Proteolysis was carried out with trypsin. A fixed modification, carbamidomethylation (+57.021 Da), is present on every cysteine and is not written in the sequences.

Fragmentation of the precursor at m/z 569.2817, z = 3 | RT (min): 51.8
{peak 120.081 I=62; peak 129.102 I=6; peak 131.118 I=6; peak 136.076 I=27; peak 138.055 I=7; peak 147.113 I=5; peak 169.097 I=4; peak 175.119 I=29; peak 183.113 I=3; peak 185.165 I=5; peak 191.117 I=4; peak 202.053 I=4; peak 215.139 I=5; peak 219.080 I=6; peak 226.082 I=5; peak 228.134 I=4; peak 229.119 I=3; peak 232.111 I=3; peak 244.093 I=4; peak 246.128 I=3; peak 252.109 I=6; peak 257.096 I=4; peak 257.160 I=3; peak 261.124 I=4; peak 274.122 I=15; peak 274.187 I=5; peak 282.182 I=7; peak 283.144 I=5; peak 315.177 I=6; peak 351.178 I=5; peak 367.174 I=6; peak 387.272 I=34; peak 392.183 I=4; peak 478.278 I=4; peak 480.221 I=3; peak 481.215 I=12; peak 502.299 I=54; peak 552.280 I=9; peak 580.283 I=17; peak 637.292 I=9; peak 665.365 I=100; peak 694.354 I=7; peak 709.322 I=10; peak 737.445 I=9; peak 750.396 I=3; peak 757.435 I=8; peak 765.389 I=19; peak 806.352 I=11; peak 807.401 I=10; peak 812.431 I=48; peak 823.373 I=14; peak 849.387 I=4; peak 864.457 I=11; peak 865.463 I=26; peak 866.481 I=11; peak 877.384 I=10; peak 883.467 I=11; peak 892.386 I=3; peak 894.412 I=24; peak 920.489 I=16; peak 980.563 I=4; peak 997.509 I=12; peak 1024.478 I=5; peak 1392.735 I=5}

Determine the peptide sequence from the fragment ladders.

Precursor neutral mass is 1704.823 Da (m/z 569.2817, charge state 3+).

y series, read from the C-terminus, beginning at water plus a proton (19.018):
y1 175.119: +156.101 = R
y2 274.187: +99.068 = V
y3 387.272: +113.085 = L/I
y4 502.299: +115.027 = D
y5 665.365: +163.066 = Y
y6 812.431: +147.066 = F
y7 883.467: +71.036 = A
y8 997.509: +114.042 = N
The whole peptide (MH+) lies 708.32 above the last y ion, matching an unresolved gap

Here is the b series, read from the N-terminus and starting from a proton (1.007):
b? 367.174: +366.167 = an unresolved gap
b? 481.215: +114.041 = N
b? 580.283: +99.068 = V
b? 709.322: +129.039 = E
b? 823.373: +114.051 = N
b? 894.412: +71.039 = A

Result: <366.167>NVENAFYDLVR, incomplete where a mass is shown. L = Leu or Ile.

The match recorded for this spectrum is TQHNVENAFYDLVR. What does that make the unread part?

TQH accounts for the 366.167 gap (calc. 366.165).
The whole peptide comes to 1704.822 Da, against 1704.823 measured.

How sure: very strong
Peak annotations: [(665.365, "y5"), (120.081, "F immonium"), (502.299, "y4"), (812.431, "y6"), (387.272, "y3"), (175.119, "y1"), (136.076, "Y immonium"), (865.463, "y7-H2O"), (894.412, "b8"), (580.283, "b5"), (823.373, "b7"), (481.215, "b4"), (997.509, "y8"), (806.352, "b7-NH3"), (883.467, "y7"), (709.322, "b6"), (877.384, "b8-NH3"), (367.174, "b3"), (252.109, "internal-HN"), (226.082, "internal-EN-H2O"), (274.187, "y2"), (351.178, "internal-HNV"), (392.183, "internal-YDL"), (244.093, "internal-EN"), (257.160, "y2-NH3"), (229.119, "internal-VE"), (480.221, "internal-HNVE")]